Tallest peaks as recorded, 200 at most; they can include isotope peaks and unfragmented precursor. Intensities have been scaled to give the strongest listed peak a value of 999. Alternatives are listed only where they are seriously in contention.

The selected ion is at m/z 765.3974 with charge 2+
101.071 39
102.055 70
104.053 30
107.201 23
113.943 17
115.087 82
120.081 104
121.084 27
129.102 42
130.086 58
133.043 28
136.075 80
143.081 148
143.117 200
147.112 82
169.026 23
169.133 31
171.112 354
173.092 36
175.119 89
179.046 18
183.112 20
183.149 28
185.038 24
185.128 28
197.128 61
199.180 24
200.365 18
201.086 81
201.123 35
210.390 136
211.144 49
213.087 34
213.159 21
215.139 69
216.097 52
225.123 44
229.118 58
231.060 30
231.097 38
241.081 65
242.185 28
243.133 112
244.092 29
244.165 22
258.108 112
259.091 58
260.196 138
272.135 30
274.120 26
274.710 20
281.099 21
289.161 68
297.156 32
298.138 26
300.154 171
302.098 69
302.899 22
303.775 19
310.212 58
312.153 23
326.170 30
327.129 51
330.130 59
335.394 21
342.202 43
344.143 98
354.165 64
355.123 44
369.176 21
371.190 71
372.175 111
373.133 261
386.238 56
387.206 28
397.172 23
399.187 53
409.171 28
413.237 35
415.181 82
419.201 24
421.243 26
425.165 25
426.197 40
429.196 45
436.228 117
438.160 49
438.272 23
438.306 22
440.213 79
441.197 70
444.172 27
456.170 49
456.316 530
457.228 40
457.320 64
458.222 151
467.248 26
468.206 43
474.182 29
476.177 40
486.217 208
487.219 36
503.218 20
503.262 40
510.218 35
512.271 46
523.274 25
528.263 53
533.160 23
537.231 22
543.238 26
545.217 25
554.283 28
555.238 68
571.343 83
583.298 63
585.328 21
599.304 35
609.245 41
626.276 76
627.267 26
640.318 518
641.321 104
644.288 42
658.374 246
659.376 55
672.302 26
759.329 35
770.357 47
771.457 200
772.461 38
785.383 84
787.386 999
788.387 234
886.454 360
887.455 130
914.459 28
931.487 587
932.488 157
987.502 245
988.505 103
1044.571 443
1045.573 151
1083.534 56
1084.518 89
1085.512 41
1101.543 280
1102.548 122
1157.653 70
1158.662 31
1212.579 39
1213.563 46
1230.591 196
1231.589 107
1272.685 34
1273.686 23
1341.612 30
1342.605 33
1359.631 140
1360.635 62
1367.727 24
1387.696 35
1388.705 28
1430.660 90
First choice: AADDLLC[Carbamidomethyl]LSDPVLK [secure]
Modified residues: carbamidomethylation on C7
Formula: C66H112N16O23S
Error: -0.3 ppm
Backbone bonds with an ion: 11 of 13
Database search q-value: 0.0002
Protein: Uncharacterized protein LOC116295502 (LOC116295502, A0A6P8HV56)
Residues the ladder does not order: P11-V12
Peak labels: {"931.49": "y8", "456.32": "y4", "1044.57": "y9", "373.13": "b4", "658.37": "y6", "486.22": "b5", "771.46": "y7", "932.49": "y8 isotope", "1045.57": "y9 isotope", "458.22": "a5", "143.08": "b2", "260.20": "y2", "258.11": "b3", "344.14": "internal DDL", "571.34": "y5", "415.18": "internal ADDL", "147.11": "y1", "115.09": "a2", "1157.65": "y10", "302.10": "internal ADD", "457.32": "y4 isotope", "130.09": "y1-NH3", "310.21": "internal PVL", "659.38": "y6 isotope", "399.19": "internal SDPV", "355.12": "b4-H2O", "468.21": "b5-H2O", "342.20": "internal DLL", "129.10": "y1-H2O", "457.23": "internal DDLL", "476.18": "internal C[Carbamidomethyl]LSD", "772.46": "y7 isotope", "487.22": "b5 isotope", "1387.70": "y12", "599.30": "b6", "759.33": "b7", "1272.69": "y11", "1158.66": "y10 isotope", "133.04": "imm. C(cam)", "1388.71": "y12 isotope", "914.46": "y8-NH3", "387.21": "internal LLC[Carbamidomethyl]", "242.19": "y2-H2O", "1273.69": "y11 isotope", "312.15": "internal DPV", "438.31": "y4-H2O"}
Likely interfering peptide: VAEENTVFGFFNR/2 at m/z 765.37, with b2 171.11, y1 175.12, y2 289.16, b3 300.15, b4 429.20, y3 436.23, b5 543.24, y4 583.30, y5 640.32, b6 644.29, y6 787.39, y7 886.45, y8 987.50, y9 1101.54, y10 1230.59, y11 1359.63, y12 1430.66

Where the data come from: The sample was sourced from Actinia fragacea. Recorded for this sample: material: nematocysts; extract: SDT buffer protein extract, trypsin digest. Digest: trypsin. The mass spectrometer was Q Exactive HF.